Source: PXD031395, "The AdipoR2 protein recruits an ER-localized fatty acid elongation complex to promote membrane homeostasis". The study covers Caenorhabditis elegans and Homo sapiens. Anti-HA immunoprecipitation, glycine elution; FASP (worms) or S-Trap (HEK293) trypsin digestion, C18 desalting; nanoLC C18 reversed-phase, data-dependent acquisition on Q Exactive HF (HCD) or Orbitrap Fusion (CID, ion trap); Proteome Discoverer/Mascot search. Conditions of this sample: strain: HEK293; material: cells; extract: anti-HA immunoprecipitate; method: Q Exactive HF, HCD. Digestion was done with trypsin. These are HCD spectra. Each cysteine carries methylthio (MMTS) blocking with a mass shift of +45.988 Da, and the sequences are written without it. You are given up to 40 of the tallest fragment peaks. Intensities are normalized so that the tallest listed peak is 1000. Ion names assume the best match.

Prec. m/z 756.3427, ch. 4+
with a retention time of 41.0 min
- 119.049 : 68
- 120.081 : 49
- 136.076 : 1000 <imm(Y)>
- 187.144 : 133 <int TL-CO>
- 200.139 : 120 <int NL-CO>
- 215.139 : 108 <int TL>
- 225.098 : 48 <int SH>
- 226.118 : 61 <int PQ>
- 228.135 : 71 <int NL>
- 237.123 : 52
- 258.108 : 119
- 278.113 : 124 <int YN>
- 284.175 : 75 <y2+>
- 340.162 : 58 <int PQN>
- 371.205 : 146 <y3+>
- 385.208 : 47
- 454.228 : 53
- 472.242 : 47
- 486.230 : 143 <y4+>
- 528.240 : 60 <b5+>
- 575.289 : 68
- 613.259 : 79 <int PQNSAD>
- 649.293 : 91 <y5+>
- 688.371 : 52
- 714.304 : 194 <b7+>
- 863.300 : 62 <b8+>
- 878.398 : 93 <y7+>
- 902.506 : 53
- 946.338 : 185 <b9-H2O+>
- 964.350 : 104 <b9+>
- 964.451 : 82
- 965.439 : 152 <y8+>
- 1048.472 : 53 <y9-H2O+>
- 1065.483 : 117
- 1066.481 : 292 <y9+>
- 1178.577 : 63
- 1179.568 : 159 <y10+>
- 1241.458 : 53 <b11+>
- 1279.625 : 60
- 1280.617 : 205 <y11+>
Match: TPQNSADCTYNLSSTLTLTSTQYN(deam)SHK
Match probability: 0.98
Other possibilities: none in contention
Mods: deamidation on N24 | Chemical formula: C125H196N34O49S2 | Calculated monoisotopic mass: 3021.3332 Da | Precursor error: +2.8 ppm | Intensity explained: 81% | Order not shown by the fragments: T1-S5, A6-D7, Y10-N11, L12-L16, T21-Q22, H26-K27